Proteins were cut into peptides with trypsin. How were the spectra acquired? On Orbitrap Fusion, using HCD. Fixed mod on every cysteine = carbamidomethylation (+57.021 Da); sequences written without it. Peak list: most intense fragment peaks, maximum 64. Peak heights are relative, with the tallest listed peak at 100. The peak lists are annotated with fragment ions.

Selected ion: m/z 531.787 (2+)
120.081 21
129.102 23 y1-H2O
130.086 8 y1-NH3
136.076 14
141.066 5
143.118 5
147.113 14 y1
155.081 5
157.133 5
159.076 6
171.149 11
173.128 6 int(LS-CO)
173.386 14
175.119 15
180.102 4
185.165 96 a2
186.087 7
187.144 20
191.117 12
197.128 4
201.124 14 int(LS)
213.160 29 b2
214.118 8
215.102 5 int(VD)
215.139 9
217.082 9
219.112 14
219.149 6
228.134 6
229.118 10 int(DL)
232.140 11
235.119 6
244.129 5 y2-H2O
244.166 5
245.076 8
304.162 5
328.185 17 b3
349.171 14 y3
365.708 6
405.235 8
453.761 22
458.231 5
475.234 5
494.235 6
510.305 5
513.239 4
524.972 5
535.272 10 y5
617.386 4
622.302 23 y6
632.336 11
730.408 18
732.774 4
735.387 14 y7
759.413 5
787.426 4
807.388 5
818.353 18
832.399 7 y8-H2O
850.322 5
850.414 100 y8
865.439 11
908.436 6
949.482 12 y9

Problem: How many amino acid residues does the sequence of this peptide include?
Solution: Its length is 10 residues.

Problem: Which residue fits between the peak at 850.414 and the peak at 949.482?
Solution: Difference 99.068, in line with valine (V) (residue mass 99.068).

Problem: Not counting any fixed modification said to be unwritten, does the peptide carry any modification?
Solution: Negative.

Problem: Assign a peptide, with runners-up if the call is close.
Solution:
#1 LVDLSSVSDK [very high]